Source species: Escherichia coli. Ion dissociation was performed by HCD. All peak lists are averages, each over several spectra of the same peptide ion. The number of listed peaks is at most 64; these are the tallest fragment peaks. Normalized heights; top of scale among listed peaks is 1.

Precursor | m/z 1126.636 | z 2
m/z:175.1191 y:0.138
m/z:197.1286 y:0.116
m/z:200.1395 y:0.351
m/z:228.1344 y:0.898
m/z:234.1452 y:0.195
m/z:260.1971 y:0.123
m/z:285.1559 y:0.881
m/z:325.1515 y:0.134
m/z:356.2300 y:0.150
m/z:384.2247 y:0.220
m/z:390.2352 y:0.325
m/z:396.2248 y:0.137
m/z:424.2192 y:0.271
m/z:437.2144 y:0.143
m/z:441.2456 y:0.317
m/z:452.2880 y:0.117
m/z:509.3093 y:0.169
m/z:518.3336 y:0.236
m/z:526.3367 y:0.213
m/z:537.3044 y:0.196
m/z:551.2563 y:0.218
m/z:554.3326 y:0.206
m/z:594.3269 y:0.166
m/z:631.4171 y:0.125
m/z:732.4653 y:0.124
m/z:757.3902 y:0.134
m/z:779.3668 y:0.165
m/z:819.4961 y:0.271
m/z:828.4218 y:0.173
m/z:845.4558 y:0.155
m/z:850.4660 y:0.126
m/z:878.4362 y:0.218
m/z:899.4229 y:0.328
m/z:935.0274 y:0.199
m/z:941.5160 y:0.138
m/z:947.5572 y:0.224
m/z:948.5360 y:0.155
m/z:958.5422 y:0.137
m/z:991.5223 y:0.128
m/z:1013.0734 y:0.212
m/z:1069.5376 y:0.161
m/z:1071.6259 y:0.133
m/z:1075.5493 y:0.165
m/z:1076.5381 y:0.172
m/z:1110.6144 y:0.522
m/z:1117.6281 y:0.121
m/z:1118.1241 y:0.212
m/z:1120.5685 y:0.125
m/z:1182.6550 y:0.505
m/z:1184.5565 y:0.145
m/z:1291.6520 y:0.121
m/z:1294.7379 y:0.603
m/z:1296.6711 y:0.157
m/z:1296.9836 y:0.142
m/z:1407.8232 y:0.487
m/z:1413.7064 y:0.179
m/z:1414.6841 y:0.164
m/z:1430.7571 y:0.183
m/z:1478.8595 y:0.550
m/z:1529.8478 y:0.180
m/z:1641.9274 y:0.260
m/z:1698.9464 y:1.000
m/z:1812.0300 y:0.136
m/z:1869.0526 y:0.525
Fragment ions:
234.1452,y2 +SK
390.2352,y4 +GV
518.3336,y5 +K
631.4171,y6 +L
732.4653,y7 +T
819.4961,y8 +S
947.5572,y9 +Q
1110.6144,y10 +Y
1294.7379,y12 +IA
1407.8232,y13 +L
1478.8595,y14 +A
1641.9274,y15 +Y
1698.9464,y16 +G
1812.0300,y17 +I
1869.0526,y18 +G
935.0274,y18 2+
1013.0734,y20 2+ +GV
228.1344,b2 +NL
285.1559,b3 +G
384.2247,b4 +V
441.2456,b5 +G
554.3326,b6 +I
845.4558,b9 +GYA
958.5422,b10 +L
1071.6259,b11 +I
424.2192,b5-NH3
537.3044,b6-NH3
594.3269,b7-NH3
757.3902,b8-NH3
828.4218,b9-NH3
941.5160,b10-NH3
200.1395,a2
356.2300,a4
526.3367,a6
1117.6281,prec-H2O 2+
1118.1241,prec-NH3 2+
Top candidate: NLGVGIGYALIAYQSTLKGVSK
Confidence: 0.99
Modified residues: none
Formula: C103H170N26O30
Cleavages seen: 18 of 21
Protein match: Adenylosuccinate lyase (purB, P0AB89)
Residues: 345-366
Species: Escherichia coli